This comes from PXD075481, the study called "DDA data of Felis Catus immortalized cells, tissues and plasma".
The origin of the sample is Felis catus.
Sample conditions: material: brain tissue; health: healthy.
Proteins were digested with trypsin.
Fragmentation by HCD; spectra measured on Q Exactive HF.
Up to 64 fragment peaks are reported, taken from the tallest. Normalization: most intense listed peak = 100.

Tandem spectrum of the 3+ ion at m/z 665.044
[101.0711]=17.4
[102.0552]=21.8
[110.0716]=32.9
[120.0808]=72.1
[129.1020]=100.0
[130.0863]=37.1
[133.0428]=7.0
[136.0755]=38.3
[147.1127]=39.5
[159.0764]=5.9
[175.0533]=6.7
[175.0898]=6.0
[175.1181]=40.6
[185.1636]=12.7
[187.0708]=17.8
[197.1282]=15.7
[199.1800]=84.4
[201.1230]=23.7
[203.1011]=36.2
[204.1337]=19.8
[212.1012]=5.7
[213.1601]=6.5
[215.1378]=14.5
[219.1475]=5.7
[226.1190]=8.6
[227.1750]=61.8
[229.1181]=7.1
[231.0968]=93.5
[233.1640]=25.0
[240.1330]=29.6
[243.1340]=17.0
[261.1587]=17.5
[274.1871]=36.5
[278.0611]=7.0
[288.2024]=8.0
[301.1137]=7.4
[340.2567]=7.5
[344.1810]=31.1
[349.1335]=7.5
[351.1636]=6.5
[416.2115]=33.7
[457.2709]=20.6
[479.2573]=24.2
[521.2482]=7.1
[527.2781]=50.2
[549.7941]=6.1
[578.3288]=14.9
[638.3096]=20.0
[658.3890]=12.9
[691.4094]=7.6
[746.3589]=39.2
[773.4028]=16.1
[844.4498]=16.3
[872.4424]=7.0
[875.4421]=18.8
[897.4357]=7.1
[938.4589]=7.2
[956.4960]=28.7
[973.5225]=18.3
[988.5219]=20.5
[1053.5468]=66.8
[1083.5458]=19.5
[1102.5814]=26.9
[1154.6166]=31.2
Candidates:
1. TEILLLEKPPLPQTGMGR (confidence 0.90)
Mods: none
Chemical formula: C89H153N23O26S
Calculated mass: 1992.1078 Da
Matched intensity: 28%
Bonds covered: 7 of 17
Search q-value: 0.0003
From protein: NIF3-like protein 1 (NIF3L1, A0ABI7ZZB8)
Protein positions: 234-251
Order taken from the database: T1-E2, L4-K8, P10-L11, P12-Q13, T14-G17
Interpreted peaks:
[101.0711]=17.4 (Q immonium)
[102.0552]=21.8 (E immonium)
[110.0716]=32.9 (n/a)
[120.0808]=72.1 (n/a)
[129.1020]=100.0 (n/a)
[130.0863]=37.1 (n/a)
[133.0428]=7.0 (n/a)
[136.0755]=38.3 (n/a)
[147.1127]=39.5 (n/a)
[159.0764]=5.9 (n/a)
[175.0533]=6.7 (n/a)
[175.0898]=6.0 (n/a)
[175.1181]=40.6 (y1)
[185.1636]=12.7 (n/a)
[187.0708]=17.8 (n/a)
[197.1282]=15.7 (n/a)
[199.1800]=84.4 (n/a)
[201.1230]=23.7 (n/a)
[203.1011]=36.2 (a2)
[204.1337]=19.8 (n/a)
[212.1012]=5.7 (n/a)
[213.1601]=6.5 (n/a)
[215.1378]=14.5 (n/a)
[219.1475]=5.7 (n/a)
[226.1190]=8.6 (n/a)
[227.1750]=61.8 (n/a)
[229.1181]=7.1 (n/a)
[231.0968]=93.5 (b2)
[233.1640]=25.0 (n/a)
[240.1330]=29.6 (n/a)
[243.1340]=17.0 (n/a)
[261.1587]=17.5 (n/a)
[274.1871]=36.5 (n/a)
[278.0611]=7.0 (n/a)
[288.2024]=8.0 (n/a)
[301.1137]=7.4 (n/a)
[340.2567]=7.5 (ILL internal)
[344.1810]=31.1 (b3)
[349.1335]=7.5 (n/a)
[351.1636]=6.5 (n/a)
[416.2115]=33.7 (n/a)
[457.2709]=20.6 (n/a)
[479.2573]=24.2 (n/a)
[521.2482]=7.1 (y5)
[527.2781]=50.2 (y10^2+)
[549.7941]=6.1 (n/a)
[578.3288]=14.9 (n/a)
[638.3096]=20.0 (n/a)
[658.3890]=12.9 (n/a)
[691.4094]=7.6 (n/a)
[746.3589]=39.2 (y7)
[773.4028]=16.1 (n/a)
[844.4498]=16.3 (n/a)
[872.4424]=7.0 (n/a)
[875.4421]=18.8 (n/a)
[897.4357]=7.1 (n/a)
[938.4589]=7.2 (n/a)
[956.4960]=28.7 (y9)
[973.5225]=18.3 (n/a)
[988.5219]=20.5 (n/a)
[1053.5468]=66.8 (y10)
[1083.5458]=19.5 (n/a)
[1102.5814]=26.9 (n/a)
[1154.6166]=31.2 (n/a)